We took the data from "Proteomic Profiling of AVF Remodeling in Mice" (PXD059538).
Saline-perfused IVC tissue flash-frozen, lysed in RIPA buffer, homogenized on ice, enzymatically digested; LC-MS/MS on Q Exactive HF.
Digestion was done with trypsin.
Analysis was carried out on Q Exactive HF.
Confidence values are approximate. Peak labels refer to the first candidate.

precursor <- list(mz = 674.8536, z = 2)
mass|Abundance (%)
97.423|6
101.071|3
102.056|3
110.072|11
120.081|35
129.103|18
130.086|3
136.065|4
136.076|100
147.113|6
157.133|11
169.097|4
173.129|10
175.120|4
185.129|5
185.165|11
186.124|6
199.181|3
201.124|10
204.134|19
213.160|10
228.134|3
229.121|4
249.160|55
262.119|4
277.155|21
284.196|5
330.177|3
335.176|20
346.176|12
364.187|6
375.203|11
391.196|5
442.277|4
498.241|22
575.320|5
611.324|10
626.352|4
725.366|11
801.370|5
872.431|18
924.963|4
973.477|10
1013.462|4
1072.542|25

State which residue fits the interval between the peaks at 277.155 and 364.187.
Peak-to-peak difference 87.032; matches serine (S), residue mass 87.032.

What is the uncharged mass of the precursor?
Subtract 1.00728 from the m/z and multiply the result by 2: 1347.693 Da.

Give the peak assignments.
immonium F at 120.081, y(1)-H2O at 129.103, y(1)-NH3 at 130.086, immonium Y at 136.076, y(1) at 147.113, int SL-CO at 173.129, y(2)-H2O at 186.124, int SL at 201.124, y(2) at 204.134, int NL at 228.134, a(2) at 249.160, int FN at 262.119, b(2) at 277.155, y(3) at 335.176, b(3)-H2O at 346.176, b(3) at 364.187, int LFN at 375.203, int NLY at 391.196, y(4) at 498.241, y(5) at 611.324, y(6) at 725.366, y(7) at 872.431, y(9) at 1072.542

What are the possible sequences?
IYSLFNLYMGK
Posterior probability: 99%